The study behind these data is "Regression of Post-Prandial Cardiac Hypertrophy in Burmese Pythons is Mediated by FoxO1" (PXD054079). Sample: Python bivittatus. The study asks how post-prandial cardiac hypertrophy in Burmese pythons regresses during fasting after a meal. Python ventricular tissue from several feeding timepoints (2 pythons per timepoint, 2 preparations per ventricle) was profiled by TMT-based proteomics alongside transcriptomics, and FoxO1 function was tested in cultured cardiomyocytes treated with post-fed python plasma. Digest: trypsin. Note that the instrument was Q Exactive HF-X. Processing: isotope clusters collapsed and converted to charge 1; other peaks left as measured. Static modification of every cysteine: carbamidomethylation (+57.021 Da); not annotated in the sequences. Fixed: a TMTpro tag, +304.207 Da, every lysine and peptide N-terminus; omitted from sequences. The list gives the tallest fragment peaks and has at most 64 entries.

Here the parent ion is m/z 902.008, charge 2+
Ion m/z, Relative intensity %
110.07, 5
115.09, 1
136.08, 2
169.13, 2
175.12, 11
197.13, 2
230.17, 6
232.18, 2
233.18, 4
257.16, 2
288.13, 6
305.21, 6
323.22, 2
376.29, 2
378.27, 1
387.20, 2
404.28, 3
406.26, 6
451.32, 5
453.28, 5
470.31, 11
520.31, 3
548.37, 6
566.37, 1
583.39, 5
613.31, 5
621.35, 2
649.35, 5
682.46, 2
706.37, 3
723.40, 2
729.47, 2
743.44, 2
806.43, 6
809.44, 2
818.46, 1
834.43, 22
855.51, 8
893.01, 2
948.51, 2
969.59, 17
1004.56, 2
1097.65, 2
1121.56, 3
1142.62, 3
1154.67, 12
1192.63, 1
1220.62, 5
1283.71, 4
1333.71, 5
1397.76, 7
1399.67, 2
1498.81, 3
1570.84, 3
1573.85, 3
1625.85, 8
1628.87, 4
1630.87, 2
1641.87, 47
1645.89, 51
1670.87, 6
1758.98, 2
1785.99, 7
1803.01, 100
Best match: TNEGQPW(+3.99)VLPVVR (confidence 90%)
Share of listed intensity explained: 56% | Organism: Python bivittatus | Measured neutral mass: 1802.001 Da
Annotation: [(175.12, "y1"), (470.31, "y4"), (583.39, "y5"), (682.46, "y6"), (969.59, "y8"), (1097.65, "y9"), (1154.67, "y10"), (1283.71, "y11"), (1397.76, "y12"), (406.26, "b1"), (520.31, "b2"), (649.35, "b3"), (706.37, "b4"), (834.43, "b5"), (1121.56, "b7"), (1220.62, "b8"), (1333.71, "b9"), (257.16, "y2-NH3"), (453.28, "y4-NH3"), (566.37, "y5-NH3"), (855.51, "y7-NH3"), (378.27, "a1"), (621.35, "a3"), (806.43, "a5"), (1192.63, "a8"), (893.01, "prec-H2O²⁺"), (1803.01, "prec"), (387.20, "int PW(+3.99)V"), (305.21, "cleaved tag")]